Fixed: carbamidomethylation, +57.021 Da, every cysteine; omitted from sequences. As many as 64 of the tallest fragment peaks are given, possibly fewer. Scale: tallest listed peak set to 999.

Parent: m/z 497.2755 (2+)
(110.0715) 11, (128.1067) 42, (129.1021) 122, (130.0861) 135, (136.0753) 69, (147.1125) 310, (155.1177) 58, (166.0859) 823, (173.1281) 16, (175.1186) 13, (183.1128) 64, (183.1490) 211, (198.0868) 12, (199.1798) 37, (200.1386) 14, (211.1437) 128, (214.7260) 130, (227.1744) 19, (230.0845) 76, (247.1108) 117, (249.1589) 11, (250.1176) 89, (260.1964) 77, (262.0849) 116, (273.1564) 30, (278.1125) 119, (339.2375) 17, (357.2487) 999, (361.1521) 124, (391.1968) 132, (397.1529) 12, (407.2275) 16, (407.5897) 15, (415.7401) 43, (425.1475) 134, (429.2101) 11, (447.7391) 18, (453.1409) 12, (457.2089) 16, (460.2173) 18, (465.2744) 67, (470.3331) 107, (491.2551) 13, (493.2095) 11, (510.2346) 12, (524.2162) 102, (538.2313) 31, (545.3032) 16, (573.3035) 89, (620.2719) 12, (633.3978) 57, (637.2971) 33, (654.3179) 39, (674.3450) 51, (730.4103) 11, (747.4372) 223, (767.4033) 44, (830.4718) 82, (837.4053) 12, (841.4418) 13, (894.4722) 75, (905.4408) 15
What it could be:
- VM[+15.9949]NYIPIK (prob. 99%)
Mods: oxidation on M2; Mass error: -0.0 ppm; Cleavages seen: 7 of 7; Protein: Protein translocase subunit SecY (secY, B9L6L4); Measured neutral mass: 992.536 Da; Residues whose order the peaks leave open: none
Fragment assignments:
ion	m/z
y3	357.2487
y1	147.1125
y6	747.4372
IP-CO internal	183.1490
y1-NH3	130.0861
M[+15.9949]NY internal	425.1475
NYI internal	391.1968
IP internal	211.1437
b3	361.1521
y1-H2O	129.1021
NY internal	278.1125
b2	247.1108
M[+15.9949]N internal	262.0849
y4	470.3331
b4	524.2162
b5-CH4SO	573.3035
NY-CO internal	250.1176
y7-CH4SO	830.4718
y2	260.1964
y7	894.4722
Y immonium	136.0753
prec-CH4SO²⁺	465.2744
b2-CH4SO	183.1128
y5	633.3978
y7-CH4SO²⁺	415.7401
b5	637.2971
M[+15.9949]NYI internal	538.2313
y7²⁺	447.7391
b4-CH4SO	460.2173
y3-H2O	339.2375
b5-NH3	620.2719
y6-NH3	730.4103

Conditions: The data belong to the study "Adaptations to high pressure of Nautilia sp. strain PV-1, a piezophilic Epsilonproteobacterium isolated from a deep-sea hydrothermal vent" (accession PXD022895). Organism(s): Nautilia sp. PV-1. Sample details: strain: PV-1; material: cells; genome: NZ_CP026530. Digestion of the proteins employed trypsin. The spectra were recorded on Q Exactive HF.